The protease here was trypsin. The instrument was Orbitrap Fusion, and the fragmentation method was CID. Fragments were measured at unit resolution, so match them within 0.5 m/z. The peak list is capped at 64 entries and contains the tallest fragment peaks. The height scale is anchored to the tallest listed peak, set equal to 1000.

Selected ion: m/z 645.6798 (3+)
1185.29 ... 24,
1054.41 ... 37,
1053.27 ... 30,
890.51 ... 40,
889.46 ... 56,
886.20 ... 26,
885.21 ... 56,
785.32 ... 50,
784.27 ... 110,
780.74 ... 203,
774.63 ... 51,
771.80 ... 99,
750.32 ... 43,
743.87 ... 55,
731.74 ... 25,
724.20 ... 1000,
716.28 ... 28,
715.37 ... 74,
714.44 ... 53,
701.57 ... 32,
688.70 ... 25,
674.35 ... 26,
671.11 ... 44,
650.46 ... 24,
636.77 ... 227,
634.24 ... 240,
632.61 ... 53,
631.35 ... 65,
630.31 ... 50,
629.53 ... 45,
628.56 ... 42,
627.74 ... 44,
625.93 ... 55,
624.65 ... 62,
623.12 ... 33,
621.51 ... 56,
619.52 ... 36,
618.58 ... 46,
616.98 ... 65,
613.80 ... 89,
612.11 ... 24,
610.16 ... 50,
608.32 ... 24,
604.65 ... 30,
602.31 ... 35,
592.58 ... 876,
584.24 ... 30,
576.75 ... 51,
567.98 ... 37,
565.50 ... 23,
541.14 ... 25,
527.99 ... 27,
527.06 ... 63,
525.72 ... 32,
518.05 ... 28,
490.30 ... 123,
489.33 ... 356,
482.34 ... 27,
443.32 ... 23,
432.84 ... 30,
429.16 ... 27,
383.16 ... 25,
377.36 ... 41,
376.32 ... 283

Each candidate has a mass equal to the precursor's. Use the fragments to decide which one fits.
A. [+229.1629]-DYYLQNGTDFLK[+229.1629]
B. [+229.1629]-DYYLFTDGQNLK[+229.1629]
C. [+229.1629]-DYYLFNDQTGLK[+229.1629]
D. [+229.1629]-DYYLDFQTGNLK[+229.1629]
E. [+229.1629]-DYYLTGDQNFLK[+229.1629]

Choice E, [+229.1629]-DYYLTGDQNFLK[+229.1629]. b and y ions matched: 8 for A, 8 for B, 8 for C, 8 for D and 12 for E.

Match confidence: almost certain, 99%
Marked peaks:
y1 376.32
y1 M+1 377.36
y2 489.33
y2 M+1 490.30
y7 2+ 525.72
y10 2+ 714.44
b10 2+ 724.20
y4 750.32
b11-H2O 2+ or b11-NH3 2+ 771.80
b11 2+ 780.74
b4 784.27
b4 M+1 785.32